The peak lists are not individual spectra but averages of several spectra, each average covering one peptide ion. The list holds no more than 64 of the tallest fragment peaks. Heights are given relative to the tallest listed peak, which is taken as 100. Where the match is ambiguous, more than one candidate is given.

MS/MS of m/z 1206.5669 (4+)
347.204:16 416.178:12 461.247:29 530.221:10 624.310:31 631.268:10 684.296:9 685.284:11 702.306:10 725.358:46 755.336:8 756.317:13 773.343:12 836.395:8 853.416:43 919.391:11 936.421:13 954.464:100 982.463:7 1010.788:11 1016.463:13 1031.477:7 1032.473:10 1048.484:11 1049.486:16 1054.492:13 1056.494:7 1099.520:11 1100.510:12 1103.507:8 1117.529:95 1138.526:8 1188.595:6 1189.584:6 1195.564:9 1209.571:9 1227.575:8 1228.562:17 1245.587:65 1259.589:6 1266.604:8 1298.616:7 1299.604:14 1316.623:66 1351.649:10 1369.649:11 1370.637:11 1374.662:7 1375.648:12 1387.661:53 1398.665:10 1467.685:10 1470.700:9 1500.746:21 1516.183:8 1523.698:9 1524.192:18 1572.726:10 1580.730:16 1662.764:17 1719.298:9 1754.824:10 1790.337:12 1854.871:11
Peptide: TDAQNTAAYIGN(deam)GDRAETYTGGLKYDANNIYLAAQYTQTYNATR
Conf.: likely, 75%
Other possibilities: TDAQNTAAYIGNGDRAETYTGGLKYDANN(deam)IYLAAQYTQTYNATR - long shot, 5%; TDAQNTAAYIGNGDRAETYTGGLKYDAN(deam)NIYLAAQYTQTYNATR - long shot, 5%
Localization is not certain.
Protein match: Outer membrane porin C (ompC, P06996) | Residues: 224-267 | Species: Escherichia coli
Ions assigned for the leading candidate: y3 at 347.204; y4 at 461.247; y5 at 624.310; y6 at 725.358; y7 at 853.416; y8 at 954.464; y9 at 1117.529; y10 at 1245.587; y11 at 1316.623; y12 at 1387.661; y13 at 1500.746; b4 at 416.178; b5 at 530.221; b6 at 631.268; b7 at 702.306; b8 at 773.343; b10 at 1049.486; b29++ at 1524.192; b29+++ at 1016.463; b30++ at 1580.730; y7-NH3 at 836.395; y9-H2O at 1099.520; y9-NH3 at 1100.510; y10-H2O at 1227.575; y10-NH3 at 1228.562; y11-H2O at 1298.616; y11-NH3 at 1299.604; y12-H2O at 1369.649; y12-NH3 at 1370.637; b7-H2O at 684.296; b7-NH3 at 685.284; b8-H2O at 755.336; b8-NH3 at 756.317; b10-H2O at 1031.477; b10-NH3 at 1032.473

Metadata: The biological source of the sample is Escherichia coli. Tandem mass spectra were obtained by HCD.